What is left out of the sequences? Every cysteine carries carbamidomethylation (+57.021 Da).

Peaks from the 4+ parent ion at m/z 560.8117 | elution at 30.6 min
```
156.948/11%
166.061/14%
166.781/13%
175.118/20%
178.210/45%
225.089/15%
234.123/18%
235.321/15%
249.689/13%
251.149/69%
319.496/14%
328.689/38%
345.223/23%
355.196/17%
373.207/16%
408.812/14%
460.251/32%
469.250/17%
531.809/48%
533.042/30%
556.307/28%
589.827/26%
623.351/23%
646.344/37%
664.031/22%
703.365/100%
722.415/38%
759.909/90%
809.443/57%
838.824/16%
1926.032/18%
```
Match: LHTGTLVLNNDLRHPVDVAR, 99%
Modifications: none | Precursor error: -0.4 ppm | Bond coverage: 10 of 19 | Neutral mass: 2239.218 Da | Stretches of unproven order: L1-H2, T3-L6, N9-D11, R13-H14, P15-V16, V18-A19
What each peak is:
```
156.948/11% <n/a>
166.061/14% <n/a>
166.781/13% <n/a>
175.118/20% <y1>
178.210/45% <n/a>
225.089/15% <n/a>
234.123/18% <n/a>
235.321/15% <n/a>
249.689/13% <n/a>
251.149/69% <b2>
319.496/14% <n/a>
328.689/38% <y6(2+)>
345.223/23% <y3>
355.196/17% <n/a>
373.207/16% <internal TGTL>
408.812/14% <n/a>
460.251/32% <y4>
469.250/17% <y12(3+)>
531.809/48% <y9(2+)>
533.042/30% <n/a>
556.307/28% <prec-H2O(4+)>
589.827/26% <n/a>
623.351/23% <b6>
646.344/37% <b12(2+)>
664.031/22% <y18(3+)>
703.365/100% <y12(2+)>
722.415/38% <b7>
759.909/90% <y13(2+)>
809.443/57% <y14(2+)>
838.824/16% <n/a>
1926.032/18% <n/a>
```

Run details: The sample was sourced from Mycolicibacterium smegmatis. Sample conditions: material: cells; genotype: wild type (untagged); time: stationary phase (24 h); medium: Middlebrook 7H9 with 0.2% glycerol and 0.05% Tween 80; extract: anti-FLAG immunoprecipitation eluate. Peptides were produced with trypsin as the protease. MS2 spectra: HCD, acquired on Orbitrap Fusion Lumos.